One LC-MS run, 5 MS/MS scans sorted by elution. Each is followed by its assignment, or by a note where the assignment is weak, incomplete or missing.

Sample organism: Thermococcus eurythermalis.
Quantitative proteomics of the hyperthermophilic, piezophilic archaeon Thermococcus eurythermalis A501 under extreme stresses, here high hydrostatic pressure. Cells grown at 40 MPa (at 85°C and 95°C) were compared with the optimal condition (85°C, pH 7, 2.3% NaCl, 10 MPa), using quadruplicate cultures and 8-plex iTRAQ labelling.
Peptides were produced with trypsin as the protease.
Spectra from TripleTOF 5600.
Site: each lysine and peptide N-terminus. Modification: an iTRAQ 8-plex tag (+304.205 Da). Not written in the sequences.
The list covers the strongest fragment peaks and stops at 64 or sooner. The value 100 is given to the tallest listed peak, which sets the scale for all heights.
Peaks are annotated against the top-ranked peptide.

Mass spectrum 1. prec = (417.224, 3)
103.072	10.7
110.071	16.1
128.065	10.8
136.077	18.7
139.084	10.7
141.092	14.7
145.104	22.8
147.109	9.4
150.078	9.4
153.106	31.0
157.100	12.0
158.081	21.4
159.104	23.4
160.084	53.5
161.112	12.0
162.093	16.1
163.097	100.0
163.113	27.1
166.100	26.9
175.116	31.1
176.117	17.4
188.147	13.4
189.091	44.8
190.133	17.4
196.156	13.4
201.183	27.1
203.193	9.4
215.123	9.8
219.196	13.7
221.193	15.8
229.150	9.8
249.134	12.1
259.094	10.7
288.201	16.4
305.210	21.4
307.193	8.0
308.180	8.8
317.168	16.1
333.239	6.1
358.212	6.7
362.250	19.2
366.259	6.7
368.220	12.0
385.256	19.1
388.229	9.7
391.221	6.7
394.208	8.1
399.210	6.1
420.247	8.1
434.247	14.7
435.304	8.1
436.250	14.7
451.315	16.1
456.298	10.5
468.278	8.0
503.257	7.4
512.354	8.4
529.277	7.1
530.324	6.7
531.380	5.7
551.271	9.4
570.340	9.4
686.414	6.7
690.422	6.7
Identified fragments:
- y1 +R, 175.116
- y2 +I, 288.201
- y3 +P, 385.256
- y4 +A, 456.298
- y5 +N, 570.340
- b1 +M, 436.250
- b2 +D, 551.271
- tag ion, 305.210
Assignment: MDENAPIR
Probability: 90%
Share of listed intensity explained: 13% | Protein match: Inosine-5-monophosphate dehydrogenase (TEU_10730, A0A097QWB8)

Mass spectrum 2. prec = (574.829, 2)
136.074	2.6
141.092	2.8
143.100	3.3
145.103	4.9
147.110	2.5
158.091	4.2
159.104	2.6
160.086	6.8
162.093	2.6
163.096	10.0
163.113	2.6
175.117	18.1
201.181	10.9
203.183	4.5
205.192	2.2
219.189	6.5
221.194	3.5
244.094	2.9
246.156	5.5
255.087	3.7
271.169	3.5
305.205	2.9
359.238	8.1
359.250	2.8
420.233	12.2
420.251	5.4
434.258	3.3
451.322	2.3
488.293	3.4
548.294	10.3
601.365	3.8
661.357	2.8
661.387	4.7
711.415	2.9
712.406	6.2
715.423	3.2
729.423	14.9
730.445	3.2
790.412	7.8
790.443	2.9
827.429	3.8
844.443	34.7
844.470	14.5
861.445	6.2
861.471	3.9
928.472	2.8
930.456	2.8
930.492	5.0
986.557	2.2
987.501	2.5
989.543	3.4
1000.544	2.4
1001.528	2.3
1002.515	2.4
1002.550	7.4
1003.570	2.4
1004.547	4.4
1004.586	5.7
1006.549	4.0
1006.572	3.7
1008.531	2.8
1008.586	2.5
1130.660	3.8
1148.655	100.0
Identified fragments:
- y1 +R, 175.117
- y3 +AL, 359.238
- y5 +IE, 601.365
- y6 +Q, 729.423
- b1 +D, 420.233
- b2 +Q, 548.294
- b3 +I, 661.387
- b4 +E, 790.412
- b5 +A, 861.471
- y1-NH3, 158.091
- y2-NH3, 271.169
- y6-H2O, 711.415
- y6-NH3, 712.406
- b5-NH3, 844.443
- parent, 1148.655
Assignment: DQIEALR
Probability: 70%

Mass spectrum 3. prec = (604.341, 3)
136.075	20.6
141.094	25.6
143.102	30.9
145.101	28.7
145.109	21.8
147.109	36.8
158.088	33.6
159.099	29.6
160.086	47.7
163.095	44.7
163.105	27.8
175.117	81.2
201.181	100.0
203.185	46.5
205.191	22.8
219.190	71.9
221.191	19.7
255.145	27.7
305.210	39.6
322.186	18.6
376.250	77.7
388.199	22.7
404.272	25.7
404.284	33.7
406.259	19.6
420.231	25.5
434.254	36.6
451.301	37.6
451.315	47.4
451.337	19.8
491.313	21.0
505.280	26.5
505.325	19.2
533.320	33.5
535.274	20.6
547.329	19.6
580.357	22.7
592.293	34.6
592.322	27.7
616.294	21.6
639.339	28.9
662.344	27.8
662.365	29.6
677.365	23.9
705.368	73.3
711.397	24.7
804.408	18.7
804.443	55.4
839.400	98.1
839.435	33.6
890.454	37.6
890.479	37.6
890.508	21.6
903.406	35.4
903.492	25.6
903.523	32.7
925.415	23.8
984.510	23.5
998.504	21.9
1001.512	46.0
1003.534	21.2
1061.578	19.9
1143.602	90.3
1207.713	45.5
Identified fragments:
- y1 +K, 451.315
- y2 +E, 580.357
- b2 +DD, 535.274
- b3 +G, 592.293
- b4 +I, 705.368
- b5 +V, 804.443
- tag ion, 305.210
Assignment: DDGIVIVNTEK
Probability: 90%
Share of listed intensity explained: 13% | Protein match: Pyruvate/ketoisovalerate oxidoreductases common subunit gamma (TEU_01685, A0A097QRP2)

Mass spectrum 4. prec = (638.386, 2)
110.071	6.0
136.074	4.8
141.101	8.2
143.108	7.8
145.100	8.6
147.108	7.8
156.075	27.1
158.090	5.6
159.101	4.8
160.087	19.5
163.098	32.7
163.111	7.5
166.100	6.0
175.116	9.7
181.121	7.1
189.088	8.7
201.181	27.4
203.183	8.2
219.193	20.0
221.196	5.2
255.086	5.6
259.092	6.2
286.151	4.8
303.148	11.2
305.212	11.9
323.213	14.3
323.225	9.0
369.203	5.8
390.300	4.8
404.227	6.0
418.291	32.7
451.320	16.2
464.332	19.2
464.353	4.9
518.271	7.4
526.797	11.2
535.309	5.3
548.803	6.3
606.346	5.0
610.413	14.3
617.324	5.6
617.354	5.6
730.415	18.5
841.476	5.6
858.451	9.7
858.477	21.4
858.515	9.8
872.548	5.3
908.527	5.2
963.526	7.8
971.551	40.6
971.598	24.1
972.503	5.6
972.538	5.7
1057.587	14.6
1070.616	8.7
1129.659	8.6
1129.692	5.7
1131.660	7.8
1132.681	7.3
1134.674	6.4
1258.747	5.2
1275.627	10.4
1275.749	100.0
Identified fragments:
- y1 +R, 175.116
- y3 +TQ, 404.227
- y4 +N, 518.271
- y6 +LV, 730.415
- y7 +Q, 858.477
- b1 +L, 418.291
- b5, 872.548
- y1-NH3, 158.090
- y2-NH3, 286.151
- a1, 390.300
- tag ion, 305.212
Assignment: LQLVNTQR
Probability: 90%
Share of listed intensity explained: 16% | Protein match: Uncharacterized protein (TEU_03635, A0A097QSS5)

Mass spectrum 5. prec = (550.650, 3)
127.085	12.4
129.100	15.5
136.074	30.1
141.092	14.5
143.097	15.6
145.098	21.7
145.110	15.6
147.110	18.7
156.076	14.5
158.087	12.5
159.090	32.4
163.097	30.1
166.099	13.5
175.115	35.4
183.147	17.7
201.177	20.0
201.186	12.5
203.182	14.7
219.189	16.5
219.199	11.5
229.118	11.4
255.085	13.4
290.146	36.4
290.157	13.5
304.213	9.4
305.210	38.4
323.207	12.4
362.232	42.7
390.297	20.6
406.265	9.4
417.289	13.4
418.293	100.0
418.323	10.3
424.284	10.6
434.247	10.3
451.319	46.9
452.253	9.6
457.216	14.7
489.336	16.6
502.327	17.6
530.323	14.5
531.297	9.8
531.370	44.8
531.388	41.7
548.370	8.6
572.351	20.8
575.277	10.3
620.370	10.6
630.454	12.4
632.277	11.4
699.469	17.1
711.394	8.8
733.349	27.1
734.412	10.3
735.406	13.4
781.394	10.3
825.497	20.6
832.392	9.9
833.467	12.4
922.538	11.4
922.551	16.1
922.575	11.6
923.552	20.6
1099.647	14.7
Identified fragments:
- y2 +DR, 290.146
- y5 +GLD, 575.277
- y7 +TG, 733.349
- b1 +I, 418.293
- b2 +I, 531.388
- b3 +V, 630.454
- b4-H2O, 699.469
- a1, 390.297
- tag ion, 305.210
Assignment: IIVSTVTGGLDDR
Probability: 75%